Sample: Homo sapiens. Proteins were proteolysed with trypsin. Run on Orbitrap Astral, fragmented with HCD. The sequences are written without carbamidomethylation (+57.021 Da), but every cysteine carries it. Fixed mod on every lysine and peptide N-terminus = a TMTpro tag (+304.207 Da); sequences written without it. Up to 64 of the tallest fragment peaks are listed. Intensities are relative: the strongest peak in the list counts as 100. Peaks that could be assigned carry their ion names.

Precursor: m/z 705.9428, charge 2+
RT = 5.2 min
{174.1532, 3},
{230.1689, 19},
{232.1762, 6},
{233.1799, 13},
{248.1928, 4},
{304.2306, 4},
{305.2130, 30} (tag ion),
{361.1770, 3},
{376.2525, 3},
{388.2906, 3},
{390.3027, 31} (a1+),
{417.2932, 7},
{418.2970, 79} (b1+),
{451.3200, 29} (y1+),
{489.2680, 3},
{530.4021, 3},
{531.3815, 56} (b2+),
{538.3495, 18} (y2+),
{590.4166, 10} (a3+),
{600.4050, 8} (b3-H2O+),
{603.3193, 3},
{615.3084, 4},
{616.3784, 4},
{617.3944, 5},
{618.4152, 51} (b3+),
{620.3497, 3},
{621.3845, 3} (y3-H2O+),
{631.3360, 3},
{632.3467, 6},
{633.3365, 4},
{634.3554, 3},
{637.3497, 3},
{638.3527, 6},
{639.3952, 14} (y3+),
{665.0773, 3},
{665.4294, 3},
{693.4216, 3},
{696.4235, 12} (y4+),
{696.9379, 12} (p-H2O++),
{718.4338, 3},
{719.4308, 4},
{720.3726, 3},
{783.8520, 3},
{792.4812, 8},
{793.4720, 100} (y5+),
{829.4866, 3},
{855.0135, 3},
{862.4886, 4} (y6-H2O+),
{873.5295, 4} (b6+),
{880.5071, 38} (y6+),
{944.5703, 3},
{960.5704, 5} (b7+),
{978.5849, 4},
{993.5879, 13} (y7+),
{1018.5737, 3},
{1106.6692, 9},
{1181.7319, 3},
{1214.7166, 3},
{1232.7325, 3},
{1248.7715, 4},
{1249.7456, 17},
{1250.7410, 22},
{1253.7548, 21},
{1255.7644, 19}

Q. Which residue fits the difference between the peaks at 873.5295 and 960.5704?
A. The match is serine (S): gap 87.0409, residue mass 87.0320.

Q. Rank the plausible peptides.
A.
- LLSPGTSK - 99%

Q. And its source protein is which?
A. Intersectin-1 (ITSN1, Q15811), residues 1135 to 1142.

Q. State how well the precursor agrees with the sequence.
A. The calculated m/z equals 705.9442; accordingly, the error equals -2.0 ppm.

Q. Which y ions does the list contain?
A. y1, y2, y3, y4, y5, y6 and y7.